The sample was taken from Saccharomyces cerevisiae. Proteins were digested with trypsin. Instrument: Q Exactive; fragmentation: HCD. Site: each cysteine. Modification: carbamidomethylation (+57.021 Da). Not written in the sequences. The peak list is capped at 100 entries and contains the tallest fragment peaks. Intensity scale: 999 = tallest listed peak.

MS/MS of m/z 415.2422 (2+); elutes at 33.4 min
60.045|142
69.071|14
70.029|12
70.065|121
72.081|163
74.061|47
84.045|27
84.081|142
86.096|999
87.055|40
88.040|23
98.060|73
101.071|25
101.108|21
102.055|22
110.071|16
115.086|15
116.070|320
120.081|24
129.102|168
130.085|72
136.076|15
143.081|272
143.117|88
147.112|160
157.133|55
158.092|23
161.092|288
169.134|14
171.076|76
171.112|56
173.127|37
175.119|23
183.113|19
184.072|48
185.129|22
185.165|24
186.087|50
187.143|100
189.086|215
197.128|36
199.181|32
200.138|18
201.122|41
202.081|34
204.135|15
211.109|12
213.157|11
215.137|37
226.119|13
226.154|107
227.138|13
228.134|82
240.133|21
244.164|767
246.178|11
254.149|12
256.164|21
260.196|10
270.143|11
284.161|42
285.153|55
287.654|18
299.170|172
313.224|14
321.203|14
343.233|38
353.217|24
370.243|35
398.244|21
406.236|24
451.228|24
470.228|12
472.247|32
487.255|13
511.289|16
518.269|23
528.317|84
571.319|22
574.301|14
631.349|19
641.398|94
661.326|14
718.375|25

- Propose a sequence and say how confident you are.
  STLNAVPK (very high)

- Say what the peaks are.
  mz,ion
60.045,a1
70.065,Imm-P
72.081,Imm-V
74.061,Imm-T
84.081,Imm-K-NH3
86.096,Imm-L/I
87.055,Imm-N
101.108,Imm-K
129.102,y1-H2O
130.085,y1-NH3
143.117,AV-CO internal
147.112,y1
158.092,NA-CO internal
161.092,a2
169.134,VP-CO internal
171.076,b2-H2O
171.112,AV internal
186.087,NA internal
187.143,TL-CO internal
189.086,b2
197.128,VP internal
200.138,LN-CO internal
215.137,TL internal
226.154,y2-H2O
227.138,y2-NH3
228.134,LN internal
244.164,y2
284.161,b3-H2O
285.153,NAV internal
299.170,LNA internal
321.203,y6(2+)
343.233,y3
406.236,prec-H2O(2+)
470.228,b5-NH3
487.255,b5
511.289,y5-NH3
528.317,y5
641.398,y6